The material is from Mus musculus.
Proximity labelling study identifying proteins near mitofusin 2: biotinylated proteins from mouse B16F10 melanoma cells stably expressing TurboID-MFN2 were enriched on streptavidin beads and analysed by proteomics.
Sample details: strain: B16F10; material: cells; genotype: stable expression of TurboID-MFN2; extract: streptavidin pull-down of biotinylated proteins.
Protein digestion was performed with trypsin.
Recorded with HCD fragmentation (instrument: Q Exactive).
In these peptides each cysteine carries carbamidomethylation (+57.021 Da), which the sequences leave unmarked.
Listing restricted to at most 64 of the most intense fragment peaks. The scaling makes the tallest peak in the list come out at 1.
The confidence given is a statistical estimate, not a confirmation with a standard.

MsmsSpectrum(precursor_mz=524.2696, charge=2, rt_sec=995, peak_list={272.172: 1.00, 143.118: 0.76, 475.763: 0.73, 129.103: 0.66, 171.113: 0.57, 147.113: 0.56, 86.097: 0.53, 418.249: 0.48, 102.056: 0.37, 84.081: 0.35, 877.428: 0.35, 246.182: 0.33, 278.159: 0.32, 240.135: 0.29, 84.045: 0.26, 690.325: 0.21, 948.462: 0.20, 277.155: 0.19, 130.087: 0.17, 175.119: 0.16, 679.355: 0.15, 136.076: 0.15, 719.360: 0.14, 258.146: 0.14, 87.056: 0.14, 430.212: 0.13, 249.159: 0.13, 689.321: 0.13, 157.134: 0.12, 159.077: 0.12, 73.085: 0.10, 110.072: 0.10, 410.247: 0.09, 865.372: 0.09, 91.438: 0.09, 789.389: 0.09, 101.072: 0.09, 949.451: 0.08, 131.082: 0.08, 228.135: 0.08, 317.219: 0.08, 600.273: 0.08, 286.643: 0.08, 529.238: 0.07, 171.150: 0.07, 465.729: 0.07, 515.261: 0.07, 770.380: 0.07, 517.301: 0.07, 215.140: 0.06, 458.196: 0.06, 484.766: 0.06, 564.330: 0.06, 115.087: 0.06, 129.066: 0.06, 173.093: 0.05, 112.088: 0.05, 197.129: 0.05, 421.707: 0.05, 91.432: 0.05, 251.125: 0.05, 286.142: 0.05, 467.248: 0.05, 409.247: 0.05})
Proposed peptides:
  VAGTSDAEAVK - confident, 99%
Modified residues: none
Elemental formula: C43H74N12O18
Precursor mass error: +0.2 ppm
Intensity explained: 43%
Measured neutral mass: 1046.525 Da
Cleavage: one end was not made by the enzyme
Stretches of unproven order: S5-D6, A7-E8
Fragment annotation:
- 147.11: y1
- 246.18: y2
- 317.22: y3
- 517.30: y5
- 719.36: y7
- 877.43: y9
- 948.46: y10
- 171.11: b2
- 228.14: b3
- 129.10: y1-H2O
- 130.09: y1-NH3
- 430.21: y9-H2O++
- 465.73: y10-H2O++
- 143.12: a2
- 515.26: precursor-H2O++
- 84.05: Imm-E-H2O
- 84.08: Imm-K-NH3
- 102.06: Imm-E